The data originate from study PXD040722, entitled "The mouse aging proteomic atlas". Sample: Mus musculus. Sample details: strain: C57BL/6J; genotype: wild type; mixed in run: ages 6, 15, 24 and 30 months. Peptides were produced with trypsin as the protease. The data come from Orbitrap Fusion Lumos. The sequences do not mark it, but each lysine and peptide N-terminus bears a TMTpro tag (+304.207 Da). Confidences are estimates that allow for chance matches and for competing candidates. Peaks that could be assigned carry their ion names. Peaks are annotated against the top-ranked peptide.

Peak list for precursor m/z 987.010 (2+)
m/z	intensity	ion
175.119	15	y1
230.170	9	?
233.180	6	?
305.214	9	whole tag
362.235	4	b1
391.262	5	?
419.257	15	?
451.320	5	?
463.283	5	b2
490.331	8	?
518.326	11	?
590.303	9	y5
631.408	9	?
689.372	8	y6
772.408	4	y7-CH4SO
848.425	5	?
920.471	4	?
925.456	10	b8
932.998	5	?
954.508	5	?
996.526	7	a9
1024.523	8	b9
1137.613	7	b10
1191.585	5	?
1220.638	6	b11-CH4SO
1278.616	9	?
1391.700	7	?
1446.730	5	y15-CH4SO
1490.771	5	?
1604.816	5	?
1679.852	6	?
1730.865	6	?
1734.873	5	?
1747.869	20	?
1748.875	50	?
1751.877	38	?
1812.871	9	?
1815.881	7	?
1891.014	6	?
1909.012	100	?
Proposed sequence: GTGSSSSGVLM(+15.99)VGPNFR, probability 0.90
Theoretical neutral mass: 1972.0009 Da
Intensity explained: 21%
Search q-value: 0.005
Protein: Casein kinase I isoform gamma-3 (Csnk1g3, Q8C4X2)
Precursor neutral mass: 1972.005 Da